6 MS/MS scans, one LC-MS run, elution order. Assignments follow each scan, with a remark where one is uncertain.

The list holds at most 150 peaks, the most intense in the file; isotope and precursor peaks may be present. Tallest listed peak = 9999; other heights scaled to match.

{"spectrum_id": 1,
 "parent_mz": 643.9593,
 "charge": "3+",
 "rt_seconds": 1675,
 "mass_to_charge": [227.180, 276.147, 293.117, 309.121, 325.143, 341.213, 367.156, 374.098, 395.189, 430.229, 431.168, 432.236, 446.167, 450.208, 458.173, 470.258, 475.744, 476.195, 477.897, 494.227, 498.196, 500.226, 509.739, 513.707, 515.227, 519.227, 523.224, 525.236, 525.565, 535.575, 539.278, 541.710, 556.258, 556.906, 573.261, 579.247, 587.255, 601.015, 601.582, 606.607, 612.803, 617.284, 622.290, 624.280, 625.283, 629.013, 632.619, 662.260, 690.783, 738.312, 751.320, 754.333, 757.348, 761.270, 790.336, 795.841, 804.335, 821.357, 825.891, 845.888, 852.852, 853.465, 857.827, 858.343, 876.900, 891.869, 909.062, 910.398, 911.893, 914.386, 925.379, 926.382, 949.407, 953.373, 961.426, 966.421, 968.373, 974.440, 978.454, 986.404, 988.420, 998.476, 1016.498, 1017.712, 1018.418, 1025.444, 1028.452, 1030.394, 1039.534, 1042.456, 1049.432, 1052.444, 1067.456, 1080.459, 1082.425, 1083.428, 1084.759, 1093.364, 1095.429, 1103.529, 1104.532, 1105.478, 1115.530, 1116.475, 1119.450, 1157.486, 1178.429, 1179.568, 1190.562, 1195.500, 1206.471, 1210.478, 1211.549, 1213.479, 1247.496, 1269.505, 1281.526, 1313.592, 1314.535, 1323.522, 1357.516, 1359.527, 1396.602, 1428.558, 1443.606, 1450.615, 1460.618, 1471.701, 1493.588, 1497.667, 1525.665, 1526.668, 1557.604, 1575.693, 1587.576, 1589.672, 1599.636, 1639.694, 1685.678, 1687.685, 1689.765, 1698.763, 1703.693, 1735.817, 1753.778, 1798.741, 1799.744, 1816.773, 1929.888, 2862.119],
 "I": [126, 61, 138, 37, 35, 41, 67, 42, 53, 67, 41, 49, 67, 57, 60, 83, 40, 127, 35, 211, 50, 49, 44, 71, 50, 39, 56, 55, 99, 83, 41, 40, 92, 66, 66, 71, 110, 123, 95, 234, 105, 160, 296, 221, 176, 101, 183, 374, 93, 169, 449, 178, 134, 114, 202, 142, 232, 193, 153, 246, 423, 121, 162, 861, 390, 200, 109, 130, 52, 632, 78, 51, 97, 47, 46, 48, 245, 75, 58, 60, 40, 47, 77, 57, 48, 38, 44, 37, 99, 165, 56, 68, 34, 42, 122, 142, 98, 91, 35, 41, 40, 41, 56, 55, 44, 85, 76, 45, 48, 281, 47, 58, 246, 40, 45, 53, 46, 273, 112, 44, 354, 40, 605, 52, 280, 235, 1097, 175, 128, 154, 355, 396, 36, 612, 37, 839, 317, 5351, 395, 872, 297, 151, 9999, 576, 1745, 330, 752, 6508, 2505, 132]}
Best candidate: ILNEM(ox)RDQYEQM(ox)AEK
Certainty: very high, 99%
Error: -2.5 ppm
Protein: Keratin, type I cytoskeletal 16 (KRT16, P08779)
Location: 285-299
Species: Homo sapiens
What each peak is: y13 (1703.693) | y14 (1816.773) | y13-64 (1639.694) | y11 (1460.618) | y12 (1589.672) | y14-17 (1799.744) | y7 (914.386) | y6 (751.320) | y12-64 M+1 (1526.668) | y13-18 (1685.678) | y12-64 (1525.665) | y14-18 (1798.741) | y5 (622.290) | y11-17 (1443.606) | y10 (1313.592) | y4 (494.227) | y8 (1042.456) | b5 (617.284) | y9 (1157.486) | b4 (470.258) | b8 (1016.498) | y9^2+ (579.247) | y6-18^2+ (367.156) | y4-64 (430.229) | y8-64 (978.454) | b8-17^2+ (500.226) | b8-18 (998.476) | b3 (341.213)

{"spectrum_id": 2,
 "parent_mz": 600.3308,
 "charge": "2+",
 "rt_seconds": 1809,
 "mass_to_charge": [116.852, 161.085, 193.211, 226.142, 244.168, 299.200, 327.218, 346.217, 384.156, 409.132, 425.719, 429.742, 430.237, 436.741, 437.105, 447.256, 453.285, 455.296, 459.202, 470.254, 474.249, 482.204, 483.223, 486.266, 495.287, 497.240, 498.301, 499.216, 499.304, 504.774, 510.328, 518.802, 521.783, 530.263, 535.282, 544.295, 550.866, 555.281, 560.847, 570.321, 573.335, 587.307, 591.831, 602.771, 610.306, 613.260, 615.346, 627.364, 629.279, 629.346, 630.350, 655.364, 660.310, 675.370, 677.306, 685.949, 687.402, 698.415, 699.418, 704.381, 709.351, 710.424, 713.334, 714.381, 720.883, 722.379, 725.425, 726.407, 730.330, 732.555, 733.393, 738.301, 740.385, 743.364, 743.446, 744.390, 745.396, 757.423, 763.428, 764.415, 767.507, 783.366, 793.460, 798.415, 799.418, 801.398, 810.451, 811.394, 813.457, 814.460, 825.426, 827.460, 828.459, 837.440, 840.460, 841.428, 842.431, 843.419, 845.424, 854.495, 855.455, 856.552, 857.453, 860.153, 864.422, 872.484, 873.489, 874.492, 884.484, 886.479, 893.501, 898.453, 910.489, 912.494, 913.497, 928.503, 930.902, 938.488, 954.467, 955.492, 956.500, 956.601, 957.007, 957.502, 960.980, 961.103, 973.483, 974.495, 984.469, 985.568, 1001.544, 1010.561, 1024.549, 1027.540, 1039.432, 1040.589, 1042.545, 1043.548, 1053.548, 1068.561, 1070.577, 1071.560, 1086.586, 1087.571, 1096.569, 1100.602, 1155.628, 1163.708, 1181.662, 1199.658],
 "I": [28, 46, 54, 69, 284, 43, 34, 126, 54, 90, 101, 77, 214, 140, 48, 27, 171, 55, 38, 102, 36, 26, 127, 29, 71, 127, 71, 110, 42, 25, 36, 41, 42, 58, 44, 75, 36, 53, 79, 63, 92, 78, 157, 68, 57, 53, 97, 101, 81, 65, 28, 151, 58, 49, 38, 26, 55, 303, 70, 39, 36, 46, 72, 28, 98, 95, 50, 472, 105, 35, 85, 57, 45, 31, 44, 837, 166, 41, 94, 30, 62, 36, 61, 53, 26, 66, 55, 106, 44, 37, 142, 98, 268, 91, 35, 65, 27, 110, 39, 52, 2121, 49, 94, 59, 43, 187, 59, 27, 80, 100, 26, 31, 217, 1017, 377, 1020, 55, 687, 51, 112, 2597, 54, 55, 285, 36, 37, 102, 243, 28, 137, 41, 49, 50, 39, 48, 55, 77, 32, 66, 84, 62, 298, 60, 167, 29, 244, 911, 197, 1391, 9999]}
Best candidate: ILDREVETPK
Certainty: high, 90%
Error: -7.3 ppm
Protein: Desmocollin-3 (DSC3, Q14574)
Location: 532-541
Species: Homo sapiens
What each peak is: prec (1199.658) | b8 (956.500) | b7 (855.455) | a8 (928.503) | b8-18 (938.488) | b6 (726.407) | a6 (698.415) | b8 M+1 (957.502) | y2 (244.168) | prec-17^2+ (591.831) | y8-18 (955.492) | y8 (973.483) | a7 (827.460) | b7-18 (837.440) | y9-18 (1068.561) | y7^2+ (429.742) | b4 (498.301) | a6 M+1 (699.418) | b9 (1053.548) | y7-17 (841.428) | y9 (1086.586) | b5-17 (610.306) | y9-17^2+ (535.282) | b4 M+1 (499.304) | y4 (474.249) | y7-18 (840.460) | y7-17 M+1 (842.431)

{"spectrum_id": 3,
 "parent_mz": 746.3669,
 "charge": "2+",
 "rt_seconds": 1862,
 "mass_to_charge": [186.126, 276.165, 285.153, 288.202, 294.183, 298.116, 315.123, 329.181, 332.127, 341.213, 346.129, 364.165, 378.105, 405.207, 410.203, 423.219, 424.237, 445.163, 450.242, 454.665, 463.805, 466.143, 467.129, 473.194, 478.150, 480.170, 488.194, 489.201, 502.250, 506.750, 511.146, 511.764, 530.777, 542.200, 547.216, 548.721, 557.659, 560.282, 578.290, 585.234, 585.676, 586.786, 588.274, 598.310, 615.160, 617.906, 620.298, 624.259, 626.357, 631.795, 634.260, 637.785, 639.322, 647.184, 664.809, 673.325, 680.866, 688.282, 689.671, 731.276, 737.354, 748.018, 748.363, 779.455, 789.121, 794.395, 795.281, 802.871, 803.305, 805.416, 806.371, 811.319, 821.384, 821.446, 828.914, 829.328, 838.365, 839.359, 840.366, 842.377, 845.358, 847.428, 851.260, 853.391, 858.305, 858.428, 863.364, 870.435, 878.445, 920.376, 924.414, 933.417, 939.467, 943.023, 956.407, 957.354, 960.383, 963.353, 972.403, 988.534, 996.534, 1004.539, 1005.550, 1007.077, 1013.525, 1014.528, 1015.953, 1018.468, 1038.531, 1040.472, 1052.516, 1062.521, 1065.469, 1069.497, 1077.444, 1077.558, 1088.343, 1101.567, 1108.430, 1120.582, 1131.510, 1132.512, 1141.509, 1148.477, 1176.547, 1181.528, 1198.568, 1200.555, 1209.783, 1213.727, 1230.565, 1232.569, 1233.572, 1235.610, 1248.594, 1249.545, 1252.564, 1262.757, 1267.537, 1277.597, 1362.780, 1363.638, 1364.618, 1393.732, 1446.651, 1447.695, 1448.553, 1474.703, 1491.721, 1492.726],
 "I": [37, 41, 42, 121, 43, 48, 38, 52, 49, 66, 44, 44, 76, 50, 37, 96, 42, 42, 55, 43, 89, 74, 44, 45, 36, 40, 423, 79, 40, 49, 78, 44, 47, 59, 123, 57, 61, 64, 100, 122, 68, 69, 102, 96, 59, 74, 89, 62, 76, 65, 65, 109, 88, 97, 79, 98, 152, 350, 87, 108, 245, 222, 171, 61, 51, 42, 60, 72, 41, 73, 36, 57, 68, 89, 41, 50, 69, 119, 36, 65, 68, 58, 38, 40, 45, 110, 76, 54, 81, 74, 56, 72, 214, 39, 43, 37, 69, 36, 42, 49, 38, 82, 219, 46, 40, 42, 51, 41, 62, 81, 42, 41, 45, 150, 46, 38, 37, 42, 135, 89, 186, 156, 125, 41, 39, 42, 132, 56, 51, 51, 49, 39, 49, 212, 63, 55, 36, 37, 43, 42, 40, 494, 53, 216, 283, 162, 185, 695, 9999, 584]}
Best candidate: KDEDPENKIEFK
Certainty: high, 90%
Error: -4.0 ppm
Protein: Protein Red (IK, Q13123)
Location: 198-209
Species: Homo sapiens
What each peak is: y11 (1363.638) | b4 (488.194) | prec-18^2+ (737.354) | b9 (1069.497) | b10 (1198.568) | b11^2+ (673.325) | y3 (423.219) | y8 (1004.539) | b11-17^2+ (664.809) | b4 M+1 (489.201) | y9^2+ (560.282) | y10 (1248.594) | b7-17 (811.319) | y3-18 (405.207) | y2 (294.183) | y9-18 (1101.567) | b10-17 (1181.528)

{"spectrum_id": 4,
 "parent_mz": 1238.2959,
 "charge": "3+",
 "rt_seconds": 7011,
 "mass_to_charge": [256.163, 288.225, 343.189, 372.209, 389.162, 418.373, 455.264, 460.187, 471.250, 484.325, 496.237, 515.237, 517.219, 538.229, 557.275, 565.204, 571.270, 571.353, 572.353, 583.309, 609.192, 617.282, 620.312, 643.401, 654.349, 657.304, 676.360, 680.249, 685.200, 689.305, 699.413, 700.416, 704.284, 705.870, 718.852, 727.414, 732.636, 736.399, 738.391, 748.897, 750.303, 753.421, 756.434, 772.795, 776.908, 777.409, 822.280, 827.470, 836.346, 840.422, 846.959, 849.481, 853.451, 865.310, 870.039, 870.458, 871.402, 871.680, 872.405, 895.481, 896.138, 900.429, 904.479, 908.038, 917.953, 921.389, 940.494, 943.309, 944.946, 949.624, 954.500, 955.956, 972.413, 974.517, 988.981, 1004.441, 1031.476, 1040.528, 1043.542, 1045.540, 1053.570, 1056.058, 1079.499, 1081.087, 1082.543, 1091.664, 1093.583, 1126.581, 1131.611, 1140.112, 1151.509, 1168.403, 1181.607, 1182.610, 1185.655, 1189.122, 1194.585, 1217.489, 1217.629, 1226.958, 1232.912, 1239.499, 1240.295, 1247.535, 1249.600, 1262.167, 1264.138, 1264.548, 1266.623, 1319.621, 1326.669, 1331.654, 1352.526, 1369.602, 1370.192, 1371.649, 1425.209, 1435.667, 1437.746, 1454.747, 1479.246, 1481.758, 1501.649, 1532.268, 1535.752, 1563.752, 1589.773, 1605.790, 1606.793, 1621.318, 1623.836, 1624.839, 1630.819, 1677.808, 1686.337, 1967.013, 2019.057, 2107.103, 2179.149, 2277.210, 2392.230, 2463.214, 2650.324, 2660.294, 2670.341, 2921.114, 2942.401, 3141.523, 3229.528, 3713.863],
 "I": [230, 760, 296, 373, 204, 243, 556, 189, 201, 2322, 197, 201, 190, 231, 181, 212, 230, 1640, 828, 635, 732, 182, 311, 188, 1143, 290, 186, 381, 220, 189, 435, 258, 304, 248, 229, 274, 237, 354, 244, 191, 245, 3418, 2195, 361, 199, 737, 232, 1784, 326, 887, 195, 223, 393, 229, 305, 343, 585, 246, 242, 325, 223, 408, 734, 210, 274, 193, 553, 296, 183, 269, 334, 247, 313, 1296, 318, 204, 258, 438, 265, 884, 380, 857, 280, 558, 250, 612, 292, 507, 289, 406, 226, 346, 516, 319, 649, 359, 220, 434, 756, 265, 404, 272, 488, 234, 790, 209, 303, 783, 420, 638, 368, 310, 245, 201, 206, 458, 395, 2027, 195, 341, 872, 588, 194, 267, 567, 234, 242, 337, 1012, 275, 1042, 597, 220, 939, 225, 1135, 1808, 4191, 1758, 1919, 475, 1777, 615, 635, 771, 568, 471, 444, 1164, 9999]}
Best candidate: AQAALQAVNSVQSGNLALAASAAAVDAGM(ox)AM(ox)AGQSPVLR
Certainty: very high, 99%
Error: -0.4 ppm
Protein: Polypyrimidine tract-binding protein 1 (PTBP1, P26599)
Location: 147-185
Species: Homo sapiens
What each peak is: b8 (753.421) | y4 (484.325) | y7 (756.434) | y14 (1435.667) | b22-18 (2019.057) | y8 (827.470) | b24 (2179.149) | y5 (571.353) | y9 (974.517) | b35 (3229.528) | b7 (654.349) | b17 (1623.836) | b17-17 (1606.793) | y35-17^2+ (1677.808) | y10 (1045.540) | y5 M+1 (572.353) | y12 (1249.600) | y28 (2660.294) | b6 (583.309) | b29-18 (2650.324) | b17 M+1 (1624.839) | b16-17 (1535.752) | b5 (455.264) | b12 (1181.607) | y31-18 (2942.401) | y6 (699.413) | y27^2+ (1266.623) | b11 (1053.570) | b8-17 (736.399) | y16 (1605.790) | b10 (954.500) | b12 M+1 (1182.610) | y21^2+ (988.981) | y34-17^2+ (1621.318) | y19^2+ (917.953) | y6 M+1 (700.416) | AAL internal (256.163) | y35^2+ (1686.337) | y25^2+ (1194.585) | y20-17^2+ (944.946)

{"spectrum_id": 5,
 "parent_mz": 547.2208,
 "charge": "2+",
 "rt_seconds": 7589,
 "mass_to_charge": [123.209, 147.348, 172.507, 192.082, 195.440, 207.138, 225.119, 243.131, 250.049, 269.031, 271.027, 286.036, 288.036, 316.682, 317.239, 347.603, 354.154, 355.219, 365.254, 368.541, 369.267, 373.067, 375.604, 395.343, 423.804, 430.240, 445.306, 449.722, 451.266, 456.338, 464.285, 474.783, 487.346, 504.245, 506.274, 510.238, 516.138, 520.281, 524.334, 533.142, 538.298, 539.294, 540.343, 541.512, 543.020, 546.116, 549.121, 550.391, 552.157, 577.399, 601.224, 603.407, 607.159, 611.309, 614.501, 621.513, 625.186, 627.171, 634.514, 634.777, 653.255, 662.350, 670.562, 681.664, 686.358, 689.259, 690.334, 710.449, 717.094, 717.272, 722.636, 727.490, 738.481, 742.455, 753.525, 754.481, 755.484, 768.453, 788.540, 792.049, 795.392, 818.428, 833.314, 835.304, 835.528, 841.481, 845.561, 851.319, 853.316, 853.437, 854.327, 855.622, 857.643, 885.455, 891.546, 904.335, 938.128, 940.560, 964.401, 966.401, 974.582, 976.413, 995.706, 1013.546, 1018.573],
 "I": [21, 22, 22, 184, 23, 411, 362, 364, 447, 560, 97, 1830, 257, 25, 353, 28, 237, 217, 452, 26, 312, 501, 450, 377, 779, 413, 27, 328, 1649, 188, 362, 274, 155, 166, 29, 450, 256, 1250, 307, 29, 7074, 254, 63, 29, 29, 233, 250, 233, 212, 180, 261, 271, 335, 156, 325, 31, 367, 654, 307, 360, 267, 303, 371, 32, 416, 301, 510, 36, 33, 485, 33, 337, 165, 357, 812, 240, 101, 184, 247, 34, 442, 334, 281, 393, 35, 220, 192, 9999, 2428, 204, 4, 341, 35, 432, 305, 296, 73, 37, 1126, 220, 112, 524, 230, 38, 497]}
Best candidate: EISDDEEEK
Certainty: low, 55%
What each peak is: y7 (851.319) | y8 (964.401) | b2 (243.131) | b2-18 (225.119) | b6 (689.259) | y7-18 (833.314)

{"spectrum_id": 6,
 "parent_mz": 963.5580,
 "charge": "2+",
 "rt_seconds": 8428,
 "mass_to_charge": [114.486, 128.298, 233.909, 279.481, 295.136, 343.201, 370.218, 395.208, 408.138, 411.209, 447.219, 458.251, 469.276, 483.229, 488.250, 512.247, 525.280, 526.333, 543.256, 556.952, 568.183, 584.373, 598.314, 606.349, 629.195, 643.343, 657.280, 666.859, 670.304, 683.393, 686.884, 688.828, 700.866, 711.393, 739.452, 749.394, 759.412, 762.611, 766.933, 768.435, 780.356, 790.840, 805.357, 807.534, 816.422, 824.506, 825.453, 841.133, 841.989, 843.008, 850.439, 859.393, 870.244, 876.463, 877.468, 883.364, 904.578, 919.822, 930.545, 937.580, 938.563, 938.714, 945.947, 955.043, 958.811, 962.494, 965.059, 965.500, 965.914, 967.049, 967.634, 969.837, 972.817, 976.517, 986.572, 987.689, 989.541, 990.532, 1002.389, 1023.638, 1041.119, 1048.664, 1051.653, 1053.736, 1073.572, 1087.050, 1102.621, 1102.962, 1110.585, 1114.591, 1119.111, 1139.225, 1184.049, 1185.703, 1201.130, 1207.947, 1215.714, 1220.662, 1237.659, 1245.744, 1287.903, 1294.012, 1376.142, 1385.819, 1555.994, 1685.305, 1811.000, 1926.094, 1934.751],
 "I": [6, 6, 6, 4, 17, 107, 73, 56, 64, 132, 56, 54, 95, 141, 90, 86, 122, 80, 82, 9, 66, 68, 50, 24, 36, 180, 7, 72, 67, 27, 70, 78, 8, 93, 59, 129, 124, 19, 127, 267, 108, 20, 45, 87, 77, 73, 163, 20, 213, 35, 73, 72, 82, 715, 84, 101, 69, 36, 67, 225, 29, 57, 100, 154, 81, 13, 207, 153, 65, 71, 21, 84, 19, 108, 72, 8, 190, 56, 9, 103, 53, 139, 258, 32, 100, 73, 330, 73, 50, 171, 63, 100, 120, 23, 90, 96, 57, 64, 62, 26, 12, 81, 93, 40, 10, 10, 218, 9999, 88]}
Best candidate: KDPLSGLLLLPAALEGYR
Certainty: low, 60%
What each peak is: prec (1926.094) | y8 (876.463) | y10 (1102.621) | b9 (937.580) | y16^2+ (841.989) | y9 (989.541) | prec-17^2+ (955.043) | b7 (711.393) | y8 M+1 (877.468) | y11 (1215.714) | y3 (395.208) | b6 (598.314) | y13 (1385.819)

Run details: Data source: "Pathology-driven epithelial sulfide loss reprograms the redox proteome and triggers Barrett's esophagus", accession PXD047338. The sample material stems from Homo sapiens. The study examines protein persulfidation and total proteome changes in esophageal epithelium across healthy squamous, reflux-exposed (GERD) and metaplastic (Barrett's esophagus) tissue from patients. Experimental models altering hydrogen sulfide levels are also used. Experimental condition: material: esophageal biopsy. Digestion was done with trypsin. Instrument for these spectra: timsTOF Pro 2.